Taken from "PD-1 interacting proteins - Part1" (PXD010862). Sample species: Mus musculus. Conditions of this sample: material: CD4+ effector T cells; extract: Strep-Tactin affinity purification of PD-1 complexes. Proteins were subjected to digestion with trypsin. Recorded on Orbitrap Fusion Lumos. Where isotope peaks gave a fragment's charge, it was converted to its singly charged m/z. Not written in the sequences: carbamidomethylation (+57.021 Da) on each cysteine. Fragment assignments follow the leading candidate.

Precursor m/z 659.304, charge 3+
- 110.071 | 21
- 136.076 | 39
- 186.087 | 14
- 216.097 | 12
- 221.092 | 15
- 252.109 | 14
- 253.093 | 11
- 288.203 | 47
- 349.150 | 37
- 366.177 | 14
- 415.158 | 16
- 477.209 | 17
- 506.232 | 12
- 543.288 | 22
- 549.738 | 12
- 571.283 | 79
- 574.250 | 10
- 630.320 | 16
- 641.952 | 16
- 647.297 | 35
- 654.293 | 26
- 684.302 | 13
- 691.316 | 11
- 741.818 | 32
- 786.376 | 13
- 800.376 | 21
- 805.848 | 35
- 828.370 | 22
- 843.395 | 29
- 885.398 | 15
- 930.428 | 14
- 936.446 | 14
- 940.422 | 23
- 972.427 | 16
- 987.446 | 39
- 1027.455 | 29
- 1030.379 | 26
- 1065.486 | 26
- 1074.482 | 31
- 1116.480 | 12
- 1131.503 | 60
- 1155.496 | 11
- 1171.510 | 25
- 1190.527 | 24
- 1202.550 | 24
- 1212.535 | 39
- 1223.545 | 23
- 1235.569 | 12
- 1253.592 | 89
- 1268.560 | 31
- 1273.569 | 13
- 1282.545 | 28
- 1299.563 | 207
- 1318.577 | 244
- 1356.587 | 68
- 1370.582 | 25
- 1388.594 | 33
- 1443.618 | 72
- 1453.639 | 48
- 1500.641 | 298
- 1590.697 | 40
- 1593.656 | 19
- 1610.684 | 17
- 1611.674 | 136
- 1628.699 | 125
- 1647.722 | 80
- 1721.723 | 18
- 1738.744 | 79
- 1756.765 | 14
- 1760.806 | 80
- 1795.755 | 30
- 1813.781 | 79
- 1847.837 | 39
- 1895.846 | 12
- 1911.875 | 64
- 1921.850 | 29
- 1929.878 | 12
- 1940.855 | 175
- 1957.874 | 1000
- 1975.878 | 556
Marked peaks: y5 (571.283) | y7 +QS (786.376) | y8 +G (843.395) | y9 +S (930.428) | y10 +G (987.446) | y11 +S (1074.482) | y12 +G (1131.503) | y13 +H (1268.560) | y15 +GQ (1453.639) | y16 +H (1590.697) | y17 +G (1647.722) | y18 +L (1760.806) | y19 +S (1847.837) | b2 +QS (216.097) | b13 (1190.527) | b14 +Q (1318.577) | b5-17 (506.232) | b7-17 (691.316) | b8-17 (828.370) | b9-17 (885.398) | b10-17 (972.427) | b12-17 (1116.480) | b15-17 (1388.594) | int GHG (252.109) | immonium H (110.071)
Interpretation: QSLGHGQHGSGSGQSPSPS[Formyl]R
Confidence: tentative, 40%
Close rivals: QSLGHGQHGSGSGQSPS[Formyl]PSR, tentative, 40%
Measured neutral mass: 1974.890 Da